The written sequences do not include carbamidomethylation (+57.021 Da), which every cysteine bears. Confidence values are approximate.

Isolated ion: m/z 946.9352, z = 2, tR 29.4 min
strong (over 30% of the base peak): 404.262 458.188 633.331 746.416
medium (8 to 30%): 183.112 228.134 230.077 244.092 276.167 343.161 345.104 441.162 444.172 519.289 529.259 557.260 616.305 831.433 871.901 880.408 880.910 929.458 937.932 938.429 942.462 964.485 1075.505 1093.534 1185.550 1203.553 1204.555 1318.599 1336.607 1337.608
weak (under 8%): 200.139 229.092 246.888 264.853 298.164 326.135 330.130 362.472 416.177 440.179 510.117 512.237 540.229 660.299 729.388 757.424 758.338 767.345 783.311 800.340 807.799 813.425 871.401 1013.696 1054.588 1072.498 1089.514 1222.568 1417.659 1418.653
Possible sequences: {"LNDDVNEEW(diox)INDKTR": "90%"}
Modifications: dioxidation on W9
Formula: C78H121N23O32
Theoretical neutral mass: 1891.8548 Da
Error: +0.6 ppm
Backbone bonds with an ion: 12 of 14
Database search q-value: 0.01
Measured neutral mass: 1891.856 Da
Residues whose order the peaks leave open: L1-N2, T14-R15
Peak identities: 746.416 -> y6; 633.331 -> y5; 404.262 -> y3; 458.188 -> b4; 345.104 -> int. NDD; 228.134 -> b2; 938.429 -> precursor-NH3^2+; 343.161 -> b3; 1337.608 -> y10 iso1; 1336.607 -> y10; 1204.555 -> y9-H2O; 276.167 -> y2; 1318.599 -> y10-H2O; 230.077 -> int. ND; 444.172 -> int. NDDV; 441.162 -> b4-NH3; 244.092 -> int. NE; 519.289 -> y4; 529.259 -> a5; 616.305 -> y5-NH3; 1093.534 -> y8; 937.932 -> precursor-H2O^2+; 964.485 -> y7; 557.260 -> b5; 800.340 -> b7; 1222.568 -> y9; 330.130 -> int. DDV; 729.388 -> y6-NH3; 1418.653 -> y11-NH3; 1417.659 -> y11-H2O; 767.345 -> y12-NH3^2+; 440.179 -> b4-H2O; 660.299 -> y10-NH3^2+; 200.139 -> a2; 326.135 -> b3-NH3; 783.311 -> b7-NH3; 540.229 -> b5-NH3

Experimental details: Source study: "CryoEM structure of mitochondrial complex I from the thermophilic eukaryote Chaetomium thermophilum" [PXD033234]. The material is from Thermochaetoides thermophila. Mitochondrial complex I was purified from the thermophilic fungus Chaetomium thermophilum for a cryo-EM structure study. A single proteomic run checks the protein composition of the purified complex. The sample was digested using trypsin. Mass spectrometer: Orbitrap Fusion Lumos. Fragmentation method: HCD.